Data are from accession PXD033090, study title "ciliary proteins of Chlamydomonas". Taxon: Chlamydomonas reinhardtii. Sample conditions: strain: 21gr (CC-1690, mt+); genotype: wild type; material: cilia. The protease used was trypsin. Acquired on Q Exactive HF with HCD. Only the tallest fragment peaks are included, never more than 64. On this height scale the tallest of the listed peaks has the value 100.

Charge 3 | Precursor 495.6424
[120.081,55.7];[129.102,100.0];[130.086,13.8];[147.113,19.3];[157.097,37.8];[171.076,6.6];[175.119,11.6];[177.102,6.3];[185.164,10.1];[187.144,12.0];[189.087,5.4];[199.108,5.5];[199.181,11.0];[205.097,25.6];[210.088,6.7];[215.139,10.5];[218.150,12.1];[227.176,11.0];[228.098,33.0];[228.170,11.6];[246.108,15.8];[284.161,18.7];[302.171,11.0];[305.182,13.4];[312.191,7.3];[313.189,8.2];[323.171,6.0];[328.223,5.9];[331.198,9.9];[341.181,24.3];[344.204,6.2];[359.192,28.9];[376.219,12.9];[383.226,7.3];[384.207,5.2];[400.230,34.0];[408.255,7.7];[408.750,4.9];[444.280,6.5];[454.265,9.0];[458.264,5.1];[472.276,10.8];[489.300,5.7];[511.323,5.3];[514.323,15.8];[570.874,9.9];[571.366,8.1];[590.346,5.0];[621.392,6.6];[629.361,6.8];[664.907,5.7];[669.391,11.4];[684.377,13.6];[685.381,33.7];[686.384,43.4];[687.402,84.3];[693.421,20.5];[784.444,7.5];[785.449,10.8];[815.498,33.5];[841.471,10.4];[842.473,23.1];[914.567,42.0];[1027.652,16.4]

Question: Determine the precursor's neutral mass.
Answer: 1483.905 Da, where the mass equals 3 times (m/z − 1.00728).

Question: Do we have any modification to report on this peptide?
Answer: No, none.

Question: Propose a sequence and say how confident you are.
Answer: VGSTLIVKPTIASAK, near certain

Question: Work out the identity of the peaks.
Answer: a2 129.102; y1-NH3 130.086; y1 147.113; b2 157.097; internal ST-H2O 171.076; internal TL-CO 187.144; internal ST 189.087; internal PT 199.108; internal LI-CO 199.181; internal TL 215.139; y2 218.150; internal LI 227.176; internal GST-H2O 228.098; internal VK 228.170; internal GST 246.108; internal STL-H2O 284.161; internal STL 302.171; y3 305.182; internal PTI 312.191; internal TLI 328.223; y7^2 344.204; y4-NH3 359.192; y4 376.219; internal PTIA 383.226; y8^2 408.255; b5 458.264; y5-NH3 472.276; y5 489.300; y10^2 514.323; y11^2 570.874; y6 590.346; y12^2 621.392; y13^2 664.907; y7-H2O 669.391; y7 687.402; y14^2 693.421; y8 815.498; y9 914.567; y10 1027.652

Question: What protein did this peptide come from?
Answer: Uncharacterized protein (CHLRE_09g392867v5, A0A2K3DCH9), residues 3196 to 3210; it is shared, with other genes numbering 1.

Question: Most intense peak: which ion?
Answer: m/z 129.102 corresponds to a2, i.e. the first 2 residues (VG), charge 1+, minus CO.

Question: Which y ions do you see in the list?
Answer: y1, y2, y3, y4, y5, y6, y7, y8, y9, y10, y11, y12, y13 and y14.